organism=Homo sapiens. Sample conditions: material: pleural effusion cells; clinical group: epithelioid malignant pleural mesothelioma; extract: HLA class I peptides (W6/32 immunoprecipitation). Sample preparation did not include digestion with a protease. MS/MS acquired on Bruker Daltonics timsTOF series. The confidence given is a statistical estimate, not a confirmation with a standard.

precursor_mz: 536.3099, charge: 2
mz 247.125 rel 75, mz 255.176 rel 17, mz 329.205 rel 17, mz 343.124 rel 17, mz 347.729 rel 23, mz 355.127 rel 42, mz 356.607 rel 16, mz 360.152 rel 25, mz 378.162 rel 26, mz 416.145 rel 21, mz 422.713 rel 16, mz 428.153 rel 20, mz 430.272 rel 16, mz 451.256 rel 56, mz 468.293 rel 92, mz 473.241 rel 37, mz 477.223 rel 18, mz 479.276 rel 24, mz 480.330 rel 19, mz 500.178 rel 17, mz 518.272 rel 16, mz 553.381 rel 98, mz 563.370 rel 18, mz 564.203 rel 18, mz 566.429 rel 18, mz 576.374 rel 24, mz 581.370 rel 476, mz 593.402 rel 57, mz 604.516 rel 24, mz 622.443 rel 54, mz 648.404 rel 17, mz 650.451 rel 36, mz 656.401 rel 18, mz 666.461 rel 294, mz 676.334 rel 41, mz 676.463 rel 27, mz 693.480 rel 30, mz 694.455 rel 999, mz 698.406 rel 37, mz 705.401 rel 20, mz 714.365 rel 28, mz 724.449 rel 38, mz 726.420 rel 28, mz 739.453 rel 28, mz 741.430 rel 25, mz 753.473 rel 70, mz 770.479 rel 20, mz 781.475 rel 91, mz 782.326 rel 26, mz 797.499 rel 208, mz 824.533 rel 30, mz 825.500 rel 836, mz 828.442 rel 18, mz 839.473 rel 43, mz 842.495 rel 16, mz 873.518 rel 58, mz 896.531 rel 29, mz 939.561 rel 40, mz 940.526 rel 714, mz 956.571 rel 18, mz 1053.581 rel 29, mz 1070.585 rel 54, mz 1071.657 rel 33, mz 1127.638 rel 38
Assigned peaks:
247.125 y2
378.162 y3
873.518 y7
468.293 b4
581.370 b5
694.455 b6
347.729 b6^2
825.500 b7
940.526 b8
360.152 y3-H2O
473.241 y4-H2O
451.256 b4-NH3
563.370 b5-H2O
676.463 b6-H2O
553.381 a5
666.461 a6
797.499 a7
480.330 internal PRLI
593.402 internal PRLIL
724.449 internal PRLILM
Putative peptide: TPRLILMDL
Match probability: 99%
Monoisotopic mass: 1070.6158 Da
Precursor error: -9.8 ppm
Intensity explained: 77%
Protein: Protein misato homolog 1 (MSTO1, Q9BUK6)
Position in protein: 64-72
Taxon: Homo sapiens
Order taken from the database: T1-P2, R3-L4